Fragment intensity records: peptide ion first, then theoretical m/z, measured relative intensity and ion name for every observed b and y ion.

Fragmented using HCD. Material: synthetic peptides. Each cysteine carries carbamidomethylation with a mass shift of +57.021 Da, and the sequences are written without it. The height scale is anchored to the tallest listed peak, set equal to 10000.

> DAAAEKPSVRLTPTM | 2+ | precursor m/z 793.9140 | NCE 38
187.071 (3899) b2
251.106 (400) y2
258.108 (6299) b3
329.146 (1899) b4
348.159 (900) y3
449.206 (200) y4
458.188 (300) b5
565.324 (300) y10++
718.392 (200) y6
817.460 (200) y7
904.492 (600) y8
1001.545 (10000) y9
1129.640 (1600) y10
1258.682 (1100) y11
1329.719 (600) y12

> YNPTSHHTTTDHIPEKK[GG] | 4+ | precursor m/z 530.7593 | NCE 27
261.156 (200) y1
278.114 (2200) b2
308.177 (700) y4++
364.719 (100) y5++
389.251 (200) y2
433.248 (200) y6++
464.869 (200) b12+++
548.941 (200) y13+++
582.624 (400) y14+++
591.809 (100) y9++
614.975 (10000) y15+++
628.271 (200) b11++
642.333 (300) y10++
652.989 (1100) y16+++
696.800 (1100) b12++
710.863 (300) y11++
728.430 (300) y5
753.342 (100) b13++
779.392 (100) y12++
822.908 (300) y13++
865.489 (100) y6
873.432 (200) y14++

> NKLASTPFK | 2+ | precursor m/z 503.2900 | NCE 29
147.113 (1300) y1
243.145 (2600) b2
294.181 (500) y2
356.229 (2400) b3
391.234 (3701) y3
427.266 (500) b4
446.269 (1500) y8++
492.282 (600) y4
579.314 (1600) y5
615.346 (500) b6
650.351 (7700) y6
763.435 (10000) y7
859.467 (200) b8
891.530 (100) y8

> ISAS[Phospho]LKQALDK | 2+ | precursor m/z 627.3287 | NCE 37
147.113 (7598) y1
201.123 (3999) b2
262.140 (10000) y2
351.711 (800) y6++
375.224 (2600) y3
408.253 (900) y7++
446.261 (5000) y4
570.787 (900) y10++
574.320 (6602) y5
702.414 (6602) y6
815.499 (4500) y7
982.497 (700) y8
992.518 (500) b9

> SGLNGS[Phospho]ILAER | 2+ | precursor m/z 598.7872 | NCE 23
145.061 (800) b2
175.119 (2600) y1
258.145 (5000) b3
304.162 (3701) y2
372.188 (4500) b4
375.199 (10000) y3
429.209 (900) b5
470.218 (3799) y8++
488.283 (7402) y4
526.760 (4399) y9++
555.271 (2600) y10++
601.367 (3000) y5
768.365 (2700) y6
822.376 (700) b8
825.387 (8398) y7
939.430 (8901) y8
1052.514 (600) y9

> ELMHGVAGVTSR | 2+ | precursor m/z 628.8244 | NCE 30
175.119 (400) y1
243.134 (1700) b2
262.151 (200) y2
363.199 (500) y3
442.241 (8701) y9++
462.267 (200) y4
507.761 (2800) y10++
511.233 (1200) b4
519.289 (1500) y5
564.303 (600) y11++
568.255 (900) b5
590.326 (3701) y6
667.323 (800) b6
689.394 (1600) y7
738.360 (400) b7
746.416 (10000) y8
883.474 (3000) y9
894.450 (200) b9
1014.515 (900) y10

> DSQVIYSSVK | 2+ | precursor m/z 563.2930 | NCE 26
147.113 (400) y1
203.066 (1100) b2
246.181 (200) y2
331.125 (3501) b3
333.213 (600) y3
348.700 (400) y6++
420.245 (1700) y4
430.193 (2800) b4
462.263 (600) y8++
505.779 (200) y9++
543.277 (600) b5
583.309 (5498) y5
696.393 (10000) y6
706.341 (100) b6
795.461 (7300) y7
923.520 (1200) y8

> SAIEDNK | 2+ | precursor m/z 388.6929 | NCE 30
147.113 (2633) y1
159.076 (6144) b2
261.156 (8775) y2
272.160 (526) b3
309.658 (1404) y5++
376.183 (5090) y3
505.225 (10000) y4
618.309 (9477) y5
689.346 (1404) y6